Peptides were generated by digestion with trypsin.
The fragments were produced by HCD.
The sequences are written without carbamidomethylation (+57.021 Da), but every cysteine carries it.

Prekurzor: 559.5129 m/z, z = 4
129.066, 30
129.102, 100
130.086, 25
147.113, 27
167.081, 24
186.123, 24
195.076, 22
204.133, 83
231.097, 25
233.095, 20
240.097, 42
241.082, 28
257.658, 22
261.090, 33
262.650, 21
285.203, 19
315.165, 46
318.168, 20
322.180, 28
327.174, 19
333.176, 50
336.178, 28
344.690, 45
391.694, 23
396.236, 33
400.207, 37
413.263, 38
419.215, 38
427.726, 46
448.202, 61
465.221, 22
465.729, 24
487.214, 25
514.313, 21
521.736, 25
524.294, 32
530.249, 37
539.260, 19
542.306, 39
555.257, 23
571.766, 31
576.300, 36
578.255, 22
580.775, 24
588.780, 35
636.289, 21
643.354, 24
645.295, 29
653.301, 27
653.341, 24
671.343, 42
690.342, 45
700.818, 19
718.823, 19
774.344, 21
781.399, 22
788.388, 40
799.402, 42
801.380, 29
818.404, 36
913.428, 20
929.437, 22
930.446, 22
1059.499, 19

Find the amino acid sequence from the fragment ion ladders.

The precursor has m/z 559.5129 and charge 4+, which gives a neutral mass of 2234.022 Da.

y ladder, starting at 19.018 for water plus a proton, read from the C-terminus:
y1 147.113: +128.095 = K
y2 204.133: +57.020 = G
y3 333.176: +129.043 = E
y4 448.202: +115.026 = D
y5 576.300: +128.098 = K
y6 690.342: +114.042 = N
y7 818.404: +128.062 = Q
Going from the last y ion to the whole peptide (MH+): 1416.63 = residues not identified by this step

From the N-terminus, the b series, with one proton (1.007) as its origin:
b2 285.203: +284.196 = a gap that may be K + R (this step gives no order)
b3 413.263: +128.060 = Q
b4 542.306: +129.043 = E
b5 671.343: +129.037 = E
b6 799.402: +128.059 = Q
b7 930.446: +131.044 = M
b8 1059.499: +129.053 = E

b 1059.499 plus y 818.404 differs from the neutral mass plus two protons by 358.13 = residues not identified by this step

The steps fix {284.196}QEEQME{358.13}QNKDEGK, where a mass stands for residues that they leave open.

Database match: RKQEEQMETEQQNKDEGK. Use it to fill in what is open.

- RK: calculated 284.196, observed 284.196
- TEQ: calculated 358.149, observed 358.13
The peptide's calculated mass is 2234.023 Da.

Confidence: 99%
Assignments:
- 147.113: y(1) +K
- 204.133: y(2) +G
- 333.176: y(3) +E
- 448.202: y(4) +D
- 576.300: y(5) +K
- 690.342: y(6) +N
- 818.404: y(7) +Q
- 588.780: y(10)²⁺ +TEQ
- 653.301: y(11)²⁺ +E
- 718.823: y(12)²⁺ +M
- 285.203: b(2) +RK
- 413.263: b(3) +Q
- 542.306: b(4) +E
- 671.343: b(5) +E
- 336.178: b(5)²⁺
- 799.402: b(6) +Q
- 400.207: b(6)²⁺
- 930.446: b(7) +M
- 465.729: b(7)²⁺
- 1059.499: b(8) +E
- 530.249: b(8)²⁺
- 580.775: b(9)²⁺ +T
- 645.295: b(10)²⁺ +E
- 129.102: y(1)-H2O
- 130.086: y(1)-NH3
- 186.123: y(2)-H2O
- 315.165: y(3)-H2O
- 801.380: y(7)-NH3
- 929.437: y(8)-NH3
- 465.221: y(8)-NH3²⁺
- 774.344: y(13)-NH3²⁺
- 396.236: b(3)-NH3
- 524.294: b(4)-H2O
- 262.650: b(4)-H2O²⁺
- 653.341: b(5)-H2O
- 327.174: b(5)-H2O²⁺
- 781.399: b(6)-H2O
- 391.694: b(6)-NH3²⁺
- 913.428: b(7)-NH3
- 521.736: b(8)-NH3²⁺
- 571.766: b(9)-H2O²⁺
- 636.289: b(10)-H2O²⁺
- 700.818: b(11)-NH3²⁺
- 514.313: a(4)
- 643.354: a(5)
- 555.257: prec-NH3⁴⁺
- 231.097: int(ET)
- 233.095: int(ME-CO)
- 261.090: int(ME)
- 487.214: int(TEQQ)